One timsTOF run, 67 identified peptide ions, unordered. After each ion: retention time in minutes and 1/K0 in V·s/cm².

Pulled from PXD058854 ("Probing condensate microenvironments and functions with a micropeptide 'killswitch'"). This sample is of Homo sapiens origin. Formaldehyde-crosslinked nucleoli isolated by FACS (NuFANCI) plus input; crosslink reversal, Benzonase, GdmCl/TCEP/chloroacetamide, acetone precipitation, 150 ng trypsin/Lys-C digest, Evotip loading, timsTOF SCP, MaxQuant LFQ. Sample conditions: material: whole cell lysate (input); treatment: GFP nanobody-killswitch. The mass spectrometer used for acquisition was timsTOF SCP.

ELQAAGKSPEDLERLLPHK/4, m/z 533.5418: 36.1 min, 1/K0 0.771
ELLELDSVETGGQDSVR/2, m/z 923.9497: 38.9 min, 1/K0 1.125
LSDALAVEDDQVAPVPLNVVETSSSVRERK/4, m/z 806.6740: 43.5 min, 1/K0 1.019
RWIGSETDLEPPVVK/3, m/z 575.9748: 36.4 min, 1/K0 0.889
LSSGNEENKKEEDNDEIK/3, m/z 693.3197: 11.3 min, 1/K0 0.956
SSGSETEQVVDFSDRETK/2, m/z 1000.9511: 25.0 min, 1/K0 1.170
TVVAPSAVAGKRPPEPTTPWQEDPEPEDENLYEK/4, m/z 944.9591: 36.1 min, 1/K0 1.061
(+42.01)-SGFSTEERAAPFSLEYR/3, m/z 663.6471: 42.4 min, 1/K0 0.955
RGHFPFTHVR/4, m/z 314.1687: 17.3 min, 1/K0 0.660
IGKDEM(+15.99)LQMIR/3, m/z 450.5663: 34.2 min, 1/K0 0.765
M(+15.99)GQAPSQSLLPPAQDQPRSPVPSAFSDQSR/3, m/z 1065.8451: 37.6 min, 1/K0 1.080
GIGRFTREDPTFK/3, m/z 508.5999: 23.1 min, 1/K0 0.766
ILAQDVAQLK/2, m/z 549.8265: 30.1 min, 1/K0 0.917
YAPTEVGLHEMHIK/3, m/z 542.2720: 28.3 min, 1/K0 0.832
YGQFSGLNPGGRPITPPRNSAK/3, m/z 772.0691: 27.5 min, 1/K0 1.007
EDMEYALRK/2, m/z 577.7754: 19.7 min, 1/K0 0.888
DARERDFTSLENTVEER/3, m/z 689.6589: 30.6 min, 1/K0 0.893
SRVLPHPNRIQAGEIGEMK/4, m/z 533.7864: 24.2 min, 1/K0 0.928
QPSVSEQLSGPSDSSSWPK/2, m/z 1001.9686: 31.1 min, 1/K0 1.149
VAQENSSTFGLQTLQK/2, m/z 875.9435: 33.1 min, 1/K0 1.112
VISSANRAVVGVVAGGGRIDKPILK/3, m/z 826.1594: 33.3 min, 1/K0 1.141
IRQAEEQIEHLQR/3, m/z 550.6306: 18.4 min, 1/K0 0.849
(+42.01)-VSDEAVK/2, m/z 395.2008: 14.8 min, 1/K0 0.762
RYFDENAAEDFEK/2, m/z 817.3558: 27.7 min, 1/K0 1.054
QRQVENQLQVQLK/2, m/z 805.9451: 24.8 min, 1/K0 1.097
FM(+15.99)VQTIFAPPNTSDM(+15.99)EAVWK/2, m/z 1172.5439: 49.9 min, 1/K0 1.266
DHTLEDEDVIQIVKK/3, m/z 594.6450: 33.5 min, 1/K0 0.893
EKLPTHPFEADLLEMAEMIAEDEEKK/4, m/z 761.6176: 59.5 min, 1/K0 1.032
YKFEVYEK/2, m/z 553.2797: 23.5 min, 1/K0 0.883
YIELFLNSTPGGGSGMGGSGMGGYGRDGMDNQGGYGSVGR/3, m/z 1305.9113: 45.9 min, 1/K0 1.154
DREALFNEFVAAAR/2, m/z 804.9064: 44.0 min, 1/K0 1.048
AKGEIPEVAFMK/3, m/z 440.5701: 34.2 min, 1/K0 0.782
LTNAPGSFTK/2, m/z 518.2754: 18.6 min, 1/K0 0.837
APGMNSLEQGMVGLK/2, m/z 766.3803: 39.1 min, 1/K0 1.051
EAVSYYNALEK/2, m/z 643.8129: 28.3 min, 1/K0 0.957
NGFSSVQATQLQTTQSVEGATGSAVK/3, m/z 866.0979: 35.0 min, 1/K0 1.083
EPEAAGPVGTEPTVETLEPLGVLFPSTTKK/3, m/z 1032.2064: 55.6 min, 1/K0 1.243
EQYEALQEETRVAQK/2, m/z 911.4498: 23.1 min, 1/K0 1.132
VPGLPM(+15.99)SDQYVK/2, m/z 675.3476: 35.1 min, 1/K0 1.026
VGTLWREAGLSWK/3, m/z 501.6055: 39.9 min, 1/K0 0.766
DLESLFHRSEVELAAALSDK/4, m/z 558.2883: 60.4 min, 1/K0 0.805
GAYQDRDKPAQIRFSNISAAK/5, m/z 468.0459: 24.0 min, 1/K0 0.836
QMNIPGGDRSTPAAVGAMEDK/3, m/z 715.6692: 29.2 min, 1/K0 0.888
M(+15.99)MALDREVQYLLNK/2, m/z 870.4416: 43.1 min, 1/K0 1.139
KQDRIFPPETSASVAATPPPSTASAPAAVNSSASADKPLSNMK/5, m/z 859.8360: 35.0 min, 1/K0 1.149
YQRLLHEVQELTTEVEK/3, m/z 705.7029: 42.0 min, 1/K0 0.892
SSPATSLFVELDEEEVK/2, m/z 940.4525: 48.5 min, 1/K0 1.137
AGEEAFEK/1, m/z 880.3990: 17.7 min, 1/K0 1.270
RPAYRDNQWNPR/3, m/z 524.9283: 14.8 min, 1/K0 0.839
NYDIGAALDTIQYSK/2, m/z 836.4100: 43.1 min, 1/K0 1.099
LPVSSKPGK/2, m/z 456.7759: 11.8 min, 1/K0 0.798
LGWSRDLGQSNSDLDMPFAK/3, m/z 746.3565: 42.9 min, 1/K0 0.919
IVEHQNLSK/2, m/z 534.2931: 11.4 min, 1/K0 0.892
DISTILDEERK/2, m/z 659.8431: 32.4 min, 1/K0 0.974
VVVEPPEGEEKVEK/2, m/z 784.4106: 20.1 min, 1/K0 1.063
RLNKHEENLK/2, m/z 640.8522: 10.4 min, 1/K0 0.955
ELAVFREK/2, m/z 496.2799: 23.5 min, 1/K0 0.854
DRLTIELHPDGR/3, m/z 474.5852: 26.3 min, 1/K0 0.807
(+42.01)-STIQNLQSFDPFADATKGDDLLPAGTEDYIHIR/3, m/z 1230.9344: 60.2 min, 1/K0 1.191
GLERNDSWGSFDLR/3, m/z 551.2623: 36.5 min, 1/K0 0.796
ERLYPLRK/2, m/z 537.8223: 15.8 min, 1/K0 0.867
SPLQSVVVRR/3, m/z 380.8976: 22.6 min, 1/K0 0.701
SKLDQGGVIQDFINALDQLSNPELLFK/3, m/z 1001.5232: 64.7 min, 1/K0 1.049
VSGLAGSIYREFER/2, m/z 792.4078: 39.9 min, 1/K0 1.113
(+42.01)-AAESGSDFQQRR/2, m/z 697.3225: 15.5 min, 1/K0 0.980
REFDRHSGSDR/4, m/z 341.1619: 10.3 min, 1/K0 0.678
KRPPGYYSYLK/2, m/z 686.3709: 20.0 min, 1/K0 0.986